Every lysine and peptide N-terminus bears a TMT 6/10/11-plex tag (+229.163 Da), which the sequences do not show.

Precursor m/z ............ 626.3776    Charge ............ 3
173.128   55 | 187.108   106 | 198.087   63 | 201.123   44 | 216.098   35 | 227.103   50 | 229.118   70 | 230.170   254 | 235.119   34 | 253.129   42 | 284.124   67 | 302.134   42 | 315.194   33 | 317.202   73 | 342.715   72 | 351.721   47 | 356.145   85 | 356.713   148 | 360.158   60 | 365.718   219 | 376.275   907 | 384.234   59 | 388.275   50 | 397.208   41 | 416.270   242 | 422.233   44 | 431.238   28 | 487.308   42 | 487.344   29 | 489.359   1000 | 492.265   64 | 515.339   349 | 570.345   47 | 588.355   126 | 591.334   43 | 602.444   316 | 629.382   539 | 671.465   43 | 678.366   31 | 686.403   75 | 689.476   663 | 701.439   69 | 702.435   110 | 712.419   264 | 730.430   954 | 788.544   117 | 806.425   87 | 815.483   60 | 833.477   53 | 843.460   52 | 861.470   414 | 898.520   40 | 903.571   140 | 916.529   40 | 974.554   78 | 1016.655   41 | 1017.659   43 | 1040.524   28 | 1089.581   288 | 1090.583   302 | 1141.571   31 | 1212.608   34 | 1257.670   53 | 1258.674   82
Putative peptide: SVVNTMLDVSLLK [0.99]
Chemical formula: C78[13C]8H151N17[15N]2O24S
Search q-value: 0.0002
Neutral mass: 1876.111 Da
Residues whose order the peaks leave open: none
Fragment annotation:
489.36	y2
730.43	b5
376.28	y1
689.48	y4
629.38	b4
861.47	b6
515.34	b3
602.44	y3
1090.58	b8 13C
1089.58	b8
712.42	b5-H2O
230.17	cleaved tag
416.27	b2
903.57	y6
788.54	y5
702.44	a5
187.11	internal VS
974.55	b7
317.20	b1
229.12	internal LD
284.12	internal DVS-H2O
198.09	internal NT-H2O
360.16	internal MLD
173.13	internal SL-CO
1257.67	b10-H2O
833.48	a6
843.46	b6-H2O
388.28	a2
201.12	internal SL
1017.66	y7 13C
671.47	y4-H2O
302.13	internal DVS
1016.66	y7
216.10	internal NT
487.34	a3

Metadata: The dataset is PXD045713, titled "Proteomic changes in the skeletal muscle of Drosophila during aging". Sampled organism(s): Drosophila melanogaster. Experimental condition: run type: fraction series; strain: w1118; material: thorax (skeletal muscle), male; mixed conditions: age 1 week and 8 weeks; fraction: 11. Digestion of the proteins employed trypsin. Instrument = Orbitrap Fusion; fragmentation = HCD.